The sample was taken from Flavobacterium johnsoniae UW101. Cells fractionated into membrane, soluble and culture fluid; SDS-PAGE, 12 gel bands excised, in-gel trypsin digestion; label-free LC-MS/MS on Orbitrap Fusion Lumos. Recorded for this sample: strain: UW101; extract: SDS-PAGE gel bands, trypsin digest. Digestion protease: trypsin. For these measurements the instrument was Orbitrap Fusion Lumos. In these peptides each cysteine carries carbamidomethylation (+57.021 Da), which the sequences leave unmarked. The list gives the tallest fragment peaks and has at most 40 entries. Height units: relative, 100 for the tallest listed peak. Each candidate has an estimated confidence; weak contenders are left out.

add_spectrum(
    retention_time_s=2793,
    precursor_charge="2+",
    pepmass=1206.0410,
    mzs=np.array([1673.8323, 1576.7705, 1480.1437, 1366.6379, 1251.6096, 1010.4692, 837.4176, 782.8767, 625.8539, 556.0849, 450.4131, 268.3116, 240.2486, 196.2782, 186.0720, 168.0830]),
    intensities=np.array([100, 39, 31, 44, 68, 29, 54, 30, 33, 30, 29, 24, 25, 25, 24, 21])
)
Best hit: CDYANNPPLDFWSEVNSNLR (weak, 60%); alternatively something unlisted (weak, 40%)
Neutral mass: 2410.067 Da
Interpreted peaks: 1251.6096: y10; 1366.6379: y11; 1576.7705: y13; 1673.8323: y14; 837.4176: y14^2